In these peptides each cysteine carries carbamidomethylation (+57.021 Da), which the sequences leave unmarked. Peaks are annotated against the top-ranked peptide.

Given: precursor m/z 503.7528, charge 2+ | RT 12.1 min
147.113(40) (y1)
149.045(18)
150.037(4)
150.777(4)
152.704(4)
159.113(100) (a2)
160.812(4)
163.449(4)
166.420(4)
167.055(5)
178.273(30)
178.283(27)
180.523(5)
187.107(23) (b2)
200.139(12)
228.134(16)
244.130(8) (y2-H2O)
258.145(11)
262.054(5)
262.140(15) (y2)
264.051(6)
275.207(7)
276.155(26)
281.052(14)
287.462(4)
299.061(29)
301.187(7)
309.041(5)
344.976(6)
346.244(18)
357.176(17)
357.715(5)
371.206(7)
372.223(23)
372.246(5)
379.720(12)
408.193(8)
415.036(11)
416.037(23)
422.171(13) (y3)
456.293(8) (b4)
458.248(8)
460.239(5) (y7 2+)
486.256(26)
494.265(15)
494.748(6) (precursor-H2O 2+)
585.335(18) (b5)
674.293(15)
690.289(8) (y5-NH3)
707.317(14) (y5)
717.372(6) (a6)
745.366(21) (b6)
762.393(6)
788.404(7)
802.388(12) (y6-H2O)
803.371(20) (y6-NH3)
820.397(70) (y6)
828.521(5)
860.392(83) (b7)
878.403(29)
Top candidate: SVLRECDK (99%)
Modifications: only the fixed ones; Formula: C40H71N13O15S; Matched intensity: 49%; Stretches of unproven order: none

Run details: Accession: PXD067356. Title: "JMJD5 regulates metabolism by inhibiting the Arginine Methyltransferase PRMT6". Species in the dataset: Homo sapiens and Mus musculus. Sample details: genotype: JMJD5 wild type. Digestion protease: trypsin. Instrument used: Orbitrap Fusion Lumos. Fragmentation used: HCD.